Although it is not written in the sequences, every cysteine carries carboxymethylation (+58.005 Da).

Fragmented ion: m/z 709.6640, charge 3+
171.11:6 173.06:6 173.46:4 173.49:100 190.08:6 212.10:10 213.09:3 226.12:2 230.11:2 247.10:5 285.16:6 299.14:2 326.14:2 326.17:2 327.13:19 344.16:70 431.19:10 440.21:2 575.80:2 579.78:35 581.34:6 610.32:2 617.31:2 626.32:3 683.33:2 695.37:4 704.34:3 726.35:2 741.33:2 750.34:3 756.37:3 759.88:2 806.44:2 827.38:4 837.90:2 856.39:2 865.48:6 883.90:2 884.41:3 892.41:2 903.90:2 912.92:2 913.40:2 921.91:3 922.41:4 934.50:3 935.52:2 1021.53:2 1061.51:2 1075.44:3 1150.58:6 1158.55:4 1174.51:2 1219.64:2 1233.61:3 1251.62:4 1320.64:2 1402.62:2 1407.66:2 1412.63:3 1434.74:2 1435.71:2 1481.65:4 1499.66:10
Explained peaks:
  190.08 y2
  247.10 y3
  344.16 y4
  431.19 y5
  921.91 y17 2+
  171.11 b2
  285.16 b3
  610.32 b6
  865.48 b8
  1434.74 b13
  892.41 b16 2+
  173.06 y2-NH3
  327.13 y4-NH3
  1499.66 y14-H2O
  912.92 y17-H2O 2+
  913.40 y17-NH3 2+
  759.88 b14-NH3 2+
  883.90 b16-NH3 2+
  212.10 int. PGG
  299.14 int. SPGG
  440.21 int. LNPD
  581.34 int. PDIVR
  884.41 b16-NH3 2+ iso1
  922.41 y17 2+ iso1
Best hit: GLNPDIVRPQQSETCSPGGN, probability 0.90
Mods: only the fixed ones
Formula: C86H139N27O34S
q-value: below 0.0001
From protein: Lipocalin-1 (LCN1, P53715)
Order not shown by the fragments: G1-L2, P4-I6, V7-R8, P9-E13, T14-C15, G19-N20

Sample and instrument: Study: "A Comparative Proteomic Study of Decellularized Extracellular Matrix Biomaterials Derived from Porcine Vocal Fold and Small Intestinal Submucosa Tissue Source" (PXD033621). The sample material stems from Sus scrofa. The sample: material: vocal fold; treatment: native (not decellularized). Digestion was done with trypsin. Instrument = Orbitrap Fusion.